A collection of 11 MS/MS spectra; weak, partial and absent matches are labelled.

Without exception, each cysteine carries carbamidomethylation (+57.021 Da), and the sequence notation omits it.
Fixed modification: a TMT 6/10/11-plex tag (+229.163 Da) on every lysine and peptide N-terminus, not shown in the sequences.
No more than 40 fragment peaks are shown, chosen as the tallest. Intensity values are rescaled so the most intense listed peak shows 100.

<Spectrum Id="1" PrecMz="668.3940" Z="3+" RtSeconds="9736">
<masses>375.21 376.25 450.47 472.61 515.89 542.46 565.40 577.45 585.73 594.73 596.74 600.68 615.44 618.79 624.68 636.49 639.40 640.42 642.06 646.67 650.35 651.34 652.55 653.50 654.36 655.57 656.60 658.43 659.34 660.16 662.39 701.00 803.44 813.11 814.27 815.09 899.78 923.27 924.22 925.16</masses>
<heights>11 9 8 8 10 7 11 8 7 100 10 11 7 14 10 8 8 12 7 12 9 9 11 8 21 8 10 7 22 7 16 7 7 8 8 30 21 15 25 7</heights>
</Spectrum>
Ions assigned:
375.21 → y3
803.44 → y7
899.78 → b4
450.47 → b4²⁺
515.89 → b5²⁺
565.40 → b6²⁺
701.00 → b9²⁺
815.09 → b11²⁺
662.39 → p-H2O³⁺
Candidate peptides:
1) VNKVMVAEALDISR, 0.60
2) other, 0.40

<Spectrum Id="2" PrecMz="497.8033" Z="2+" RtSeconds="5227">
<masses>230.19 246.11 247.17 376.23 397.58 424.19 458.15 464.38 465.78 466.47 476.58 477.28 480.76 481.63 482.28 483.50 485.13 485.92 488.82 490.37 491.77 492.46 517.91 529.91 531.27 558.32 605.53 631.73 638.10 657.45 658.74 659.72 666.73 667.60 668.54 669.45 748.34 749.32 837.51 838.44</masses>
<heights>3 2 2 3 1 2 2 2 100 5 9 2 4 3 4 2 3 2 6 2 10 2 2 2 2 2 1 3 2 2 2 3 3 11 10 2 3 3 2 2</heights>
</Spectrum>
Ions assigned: none
Candidate peptides: unknown

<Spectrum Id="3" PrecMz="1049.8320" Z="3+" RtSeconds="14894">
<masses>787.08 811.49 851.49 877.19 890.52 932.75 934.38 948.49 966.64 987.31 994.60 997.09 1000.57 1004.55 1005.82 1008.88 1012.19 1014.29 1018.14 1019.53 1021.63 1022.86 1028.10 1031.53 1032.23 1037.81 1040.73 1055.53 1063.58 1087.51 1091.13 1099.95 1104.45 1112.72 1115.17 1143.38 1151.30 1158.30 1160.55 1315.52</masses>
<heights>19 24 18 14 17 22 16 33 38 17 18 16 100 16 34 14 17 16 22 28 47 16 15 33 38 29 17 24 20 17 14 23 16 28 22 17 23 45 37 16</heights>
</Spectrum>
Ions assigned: none
Candidate peptides: not identified

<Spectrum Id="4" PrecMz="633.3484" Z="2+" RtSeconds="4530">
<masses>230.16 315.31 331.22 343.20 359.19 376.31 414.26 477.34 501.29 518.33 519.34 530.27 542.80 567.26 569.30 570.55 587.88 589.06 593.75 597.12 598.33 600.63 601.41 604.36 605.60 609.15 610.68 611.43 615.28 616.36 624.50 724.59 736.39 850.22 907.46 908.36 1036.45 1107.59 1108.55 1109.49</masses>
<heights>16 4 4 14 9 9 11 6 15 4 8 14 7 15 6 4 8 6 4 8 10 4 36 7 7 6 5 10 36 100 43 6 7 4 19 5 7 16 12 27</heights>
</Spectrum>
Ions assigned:
376.31 → y1
477.34 → y2
736.39 → y4
907.46 → y6
359.19 → b1
530.27 → b3
611.43 → b4-H2O
331.22 → a1
624.50 → p-H2O²⁺
908.36 → y6 13C
Candidate peptides:
1) EGNVCTK, 0.70
2) other, 0.30

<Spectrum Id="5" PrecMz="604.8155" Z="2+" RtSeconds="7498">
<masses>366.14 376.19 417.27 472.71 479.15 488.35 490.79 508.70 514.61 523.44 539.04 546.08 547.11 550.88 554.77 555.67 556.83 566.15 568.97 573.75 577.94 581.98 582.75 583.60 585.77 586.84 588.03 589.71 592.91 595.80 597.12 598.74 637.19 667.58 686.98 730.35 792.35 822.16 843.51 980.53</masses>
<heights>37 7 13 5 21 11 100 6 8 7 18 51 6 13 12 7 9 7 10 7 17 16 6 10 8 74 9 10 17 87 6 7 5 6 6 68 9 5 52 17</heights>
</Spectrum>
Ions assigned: none
Candidate peptides: no peptide assigned

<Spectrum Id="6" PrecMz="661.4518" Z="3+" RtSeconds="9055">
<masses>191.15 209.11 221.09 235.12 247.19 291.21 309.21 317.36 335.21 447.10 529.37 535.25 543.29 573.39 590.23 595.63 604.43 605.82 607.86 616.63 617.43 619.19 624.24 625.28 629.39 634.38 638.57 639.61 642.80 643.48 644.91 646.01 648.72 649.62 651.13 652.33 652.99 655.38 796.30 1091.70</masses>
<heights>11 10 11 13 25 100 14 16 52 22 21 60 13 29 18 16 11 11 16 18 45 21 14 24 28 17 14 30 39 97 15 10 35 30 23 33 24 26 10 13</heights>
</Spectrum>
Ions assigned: none
Candidate peptides: not identified

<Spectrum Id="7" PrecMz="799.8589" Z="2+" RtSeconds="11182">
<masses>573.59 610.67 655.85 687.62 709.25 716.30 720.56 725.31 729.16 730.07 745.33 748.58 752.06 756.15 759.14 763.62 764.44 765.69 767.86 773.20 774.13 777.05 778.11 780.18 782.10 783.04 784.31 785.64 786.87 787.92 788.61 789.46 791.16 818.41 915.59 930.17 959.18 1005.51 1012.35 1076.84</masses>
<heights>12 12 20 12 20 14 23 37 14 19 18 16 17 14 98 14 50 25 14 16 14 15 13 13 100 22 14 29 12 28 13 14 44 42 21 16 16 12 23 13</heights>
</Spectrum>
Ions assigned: none
Candidate peptides: unidentified

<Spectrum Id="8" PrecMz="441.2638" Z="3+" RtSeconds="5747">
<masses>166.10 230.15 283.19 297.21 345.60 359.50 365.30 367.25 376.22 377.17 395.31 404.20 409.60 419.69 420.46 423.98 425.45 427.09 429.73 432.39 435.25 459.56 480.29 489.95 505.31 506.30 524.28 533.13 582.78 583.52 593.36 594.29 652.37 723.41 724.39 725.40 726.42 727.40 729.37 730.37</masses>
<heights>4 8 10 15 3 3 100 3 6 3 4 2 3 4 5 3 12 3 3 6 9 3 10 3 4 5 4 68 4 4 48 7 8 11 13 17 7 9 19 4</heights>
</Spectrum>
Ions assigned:
404.20 → y3
533.13 → y4
729.37 → y6
365.30 → y6²⁺
367.25 → b1
480.29 → b2
593.36 → b3
297.21 → b3²⁺
395.31 → b5²⁺
435.25 → p-H2O³⁺
594.29 → b3 13C
730.37 → y6 13C
Candidate peptides:
1) HLLPVETQR, 0.85
2) other, 0.15
Modified residues: only the fixed ones
Calculated mass: 1320.7717 Da
Explained intensity: 64%
Residues whose order the peaks leave open: P4-V5, T7-R9

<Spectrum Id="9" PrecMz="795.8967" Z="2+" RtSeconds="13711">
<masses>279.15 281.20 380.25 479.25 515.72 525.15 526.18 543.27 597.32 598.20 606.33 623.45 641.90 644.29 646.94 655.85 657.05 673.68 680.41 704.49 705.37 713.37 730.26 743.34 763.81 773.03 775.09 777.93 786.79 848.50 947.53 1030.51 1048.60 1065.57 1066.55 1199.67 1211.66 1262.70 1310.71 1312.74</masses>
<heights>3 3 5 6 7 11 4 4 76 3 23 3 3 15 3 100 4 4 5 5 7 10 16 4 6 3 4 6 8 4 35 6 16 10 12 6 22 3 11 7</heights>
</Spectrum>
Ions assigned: none
Candidate peptides: unknown

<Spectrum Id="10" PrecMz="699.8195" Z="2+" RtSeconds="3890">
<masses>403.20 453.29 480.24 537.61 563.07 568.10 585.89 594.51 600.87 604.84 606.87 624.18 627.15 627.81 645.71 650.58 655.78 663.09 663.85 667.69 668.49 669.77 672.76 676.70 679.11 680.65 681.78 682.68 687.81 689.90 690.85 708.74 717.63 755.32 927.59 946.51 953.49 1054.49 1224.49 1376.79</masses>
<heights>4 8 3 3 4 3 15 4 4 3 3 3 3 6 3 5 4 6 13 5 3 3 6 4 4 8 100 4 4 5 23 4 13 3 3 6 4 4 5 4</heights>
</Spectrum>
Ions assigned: none
Candidate peptides: no peptide assigned

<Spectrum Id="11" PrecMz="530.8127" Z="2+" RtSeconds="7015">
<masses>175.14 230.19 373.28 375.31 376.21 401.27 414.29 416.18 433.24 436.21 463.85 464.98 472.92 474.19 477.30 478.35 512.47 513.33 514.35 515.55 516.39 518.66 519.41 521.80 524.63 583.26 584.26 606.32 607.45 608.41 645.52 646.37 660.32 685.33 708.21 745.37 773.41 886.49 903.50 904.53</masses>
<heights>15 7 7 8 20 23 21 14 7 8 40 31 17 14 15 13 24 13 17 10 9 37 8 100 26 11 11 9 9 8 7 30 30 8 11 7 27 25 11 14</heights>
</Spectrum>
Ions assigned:
175.14 → y1
401.27 → y3
645.52 → y5
416.18 → b2
660.32 → b4
773.41 → b5
886.49 → b6
745.37 → a5
521.80 → p-H2O²⁺
Candidate peptides:
1) SVDEILR, 0.25
2) other, 0.75

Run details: The analysed material came from Rattus norvegicus. The sample: strain: Han Wistar (RjHan:WI); time: 12 weeks on diet; diet: CDAA and CSAA animals mixed in one TMT plex. Protein cleavage by trypsin. MS/MS on Orbitrap Fusion Lumos, fragmentation by CID. Expect fragment mass errors of up to 0.5 m/z.